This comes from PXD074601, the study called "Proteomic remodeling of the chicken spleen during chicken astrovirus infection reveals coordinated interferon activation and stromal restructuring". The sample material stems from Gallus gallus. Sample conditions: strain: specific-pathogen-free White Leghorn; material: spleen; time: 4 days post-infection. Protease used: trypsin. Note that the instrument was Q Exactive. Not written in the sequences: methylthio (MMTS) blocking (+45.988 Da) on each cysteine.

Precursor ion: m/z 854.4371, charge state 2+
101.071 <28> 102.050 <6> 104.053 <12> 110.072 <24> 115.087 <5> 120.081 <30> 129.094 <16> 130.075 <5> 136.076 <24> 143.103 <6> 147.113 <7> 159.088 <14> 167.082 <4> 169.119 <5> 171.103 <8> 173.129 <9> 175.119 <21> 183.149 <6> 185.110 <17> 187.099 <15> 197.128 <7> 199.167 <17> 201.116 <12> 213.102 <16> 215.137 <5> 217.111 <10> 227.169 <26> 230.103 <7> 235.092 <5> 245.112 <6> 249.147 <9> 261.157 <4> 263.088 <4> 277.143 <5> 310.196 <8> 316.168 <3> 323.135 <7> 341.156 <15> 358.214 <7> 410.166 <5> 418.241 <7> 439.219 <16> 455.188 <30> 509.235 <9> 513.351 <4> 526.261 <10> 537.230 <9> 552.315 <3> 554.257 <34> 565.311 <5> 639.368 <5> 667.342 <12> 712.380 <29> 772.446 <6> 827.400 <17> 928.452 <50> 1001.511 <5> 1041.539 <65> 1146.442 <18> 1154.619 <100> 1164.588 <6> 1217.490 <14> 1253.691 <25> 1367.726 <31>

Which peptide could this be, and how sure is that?
#1 DPQNVLITDFFGSVR (prob. 0.99)

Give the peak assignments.
101.07 (Q immonium) | 120.08 (F immonium) | 175.12 (y1) | 197.13 (internal IT-H2O) | 215.14 (internal IT) | 323.14 (b3-H2O) | 418.24 (y4) | 455.19 (b4) | 526.26 (a5) | 537.23 (b5-NH3) | 552.32 (internal PQNVL) | 554.26 (b5) | 565.31 (y5) | 667.34 (b6) | 712.38 (y6) | 827.40 (y7) | 928.45 (y8) | 1041.54 (y9) | 1154.62 (y10) | 1253.69 (y11) | 1367.73 (y12)

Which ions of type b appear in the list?
b4, b5 and b6.

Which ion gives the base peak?
Assignment for m/z 1154.619: y10, i.e. the last 10 residues (LITDFFGSVR), charge 1+.

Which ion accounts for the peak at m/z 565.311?
m/z 565.311 is y5: the last 5 residues (FGSVR), charge 1+.

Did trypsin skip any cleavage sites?
Missed sites: 0.